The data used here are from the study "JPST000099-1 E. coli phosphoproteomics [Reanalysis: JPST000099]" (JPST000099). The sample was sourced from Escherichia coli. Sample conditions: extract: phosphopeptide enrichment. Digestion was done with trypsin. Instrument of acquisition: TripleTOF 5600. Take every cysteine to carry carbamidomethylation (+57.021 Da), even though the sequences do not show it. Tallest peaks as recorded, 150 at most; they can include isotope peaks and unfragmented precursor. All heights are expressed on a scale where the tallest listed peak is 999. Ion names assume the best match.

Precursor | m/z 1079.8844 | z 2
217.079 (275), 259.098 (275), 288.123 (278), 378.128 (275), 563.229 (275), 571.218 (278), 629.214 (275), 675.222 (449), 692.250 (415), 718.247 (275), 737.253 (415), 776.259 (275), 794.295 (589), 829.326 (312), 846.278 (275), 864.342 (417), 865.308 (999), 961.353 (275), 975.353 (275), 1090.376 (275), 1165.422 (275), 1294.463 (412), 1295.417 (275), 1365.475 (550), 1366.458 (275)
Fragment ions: 737.253 = y6+, 865.308 = y8+, 1295.417 = y12+, 1366.458 = y13+, 378.128 = b3+, 692.250 = b6+, 864.342 = b8+, 1165.422 = b11+, 1294.463 = b12+, 1365.475 = b13+, 675.222 = b6-NH3+, 776.259 = b7-NH3+, 961.353 = b9-H2O+, 217.079 = int SE
Plausible peptides:
1. DDFANETADDAEAGDSEEEE (90%)
Molecular formula: C84H119N21O46
Precursor mass error: -3.5 ppm
Share of listed intensity explained: 62%
Cleavages seen: 8 of 19
From protein: Small ribosomal subunit protein bS6 (rpsF, P02358)
Residues: 114-133
Observed mass: 2157.754 Da